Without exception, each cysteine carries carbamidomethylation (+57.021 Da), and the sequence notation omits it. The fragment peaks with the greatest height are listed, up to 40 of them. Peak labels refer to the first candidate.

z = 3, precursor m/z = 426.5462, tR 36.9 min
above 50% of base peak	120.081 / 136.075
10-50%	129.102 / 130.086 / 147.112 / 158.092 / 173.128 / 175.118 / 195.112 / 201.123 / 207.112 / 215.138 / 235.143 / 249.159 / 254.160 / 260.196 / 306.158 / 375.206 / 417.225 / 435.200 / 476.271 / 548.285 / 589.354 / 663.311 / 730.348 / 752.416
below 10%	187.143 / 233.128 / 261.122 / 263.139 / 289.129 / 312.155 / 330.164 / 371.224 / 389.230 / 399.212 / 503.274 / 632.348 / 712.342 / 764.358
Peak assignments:
175.12	y(1) +R
306.16	y(2) +M
435.20	y(3) +E
548.29	y(4) +L
663.31	y(5) +D
764.36	y(6) +T
254.16	b(2) +RP
417.23	b(3) +Y
730.35	b(6) +PTD
158.09	y(1)-NH3
289.13	y(2)-NH3
399.21	b(3)-H2O
712.34	b(6)-H2O
389.23	a(3)
233.13	internal PY-CO
261.12	internal PY
312.16	internal TDL-H2O
330.16	internal TDL
136.08	imm Y
Best match: RPYPTDLEMR
Chance of being right: 99%
Monoisotopic mass: 1276.6234 Da; Precursor error: -5.2 ppm; Explained intensity: 52%; Backbone bonds with an ion: 8 of 9; Taxon: Mus musculus; Neutral mass: 1276.617 Da; Order not shown by the fragments: R1-P2

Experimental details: The specimen is from Mus musculus. Experimental condition: material: male germ cells; fraction: fraction 2. The proteins underwent trypsin digestion. Fragmentation was carried out by HCD, with Q Exactive HF as the instrument.